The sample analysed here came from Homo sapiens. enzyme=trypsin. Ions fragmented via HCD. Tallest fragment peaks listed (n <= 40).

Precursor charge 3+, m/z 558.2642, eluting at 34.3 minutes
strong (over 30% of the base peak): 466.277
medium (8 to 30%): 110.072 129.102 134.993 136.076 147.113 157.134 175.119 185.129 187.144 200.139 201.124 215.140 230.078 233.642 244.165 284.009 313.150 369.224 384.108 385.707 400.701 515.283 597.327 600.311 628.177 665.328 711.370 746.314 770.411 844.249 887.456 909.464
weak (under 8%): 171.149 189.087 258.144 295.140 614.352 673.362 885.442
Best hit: AGTSSQTMPTNMPPPR (90%)
Elemental formula: C68H113N21O24S2
Calculated monoisotopic mass: 1671.7709 Da
Error: -0.1 ppm
Intensity explained: 33%
Protein's organism: Homo sapiens
Precursor neutral mass: 1671.771 Da
Stretches of unproven order: A1-M8, P9-M12
Peak assignments:
466.277	y4
233.642	y4^2
369.224	y3
909.464	y8
175.119	y1
313.150	int PTN
746.314	b8-H2O
295.140	int PTN-H2O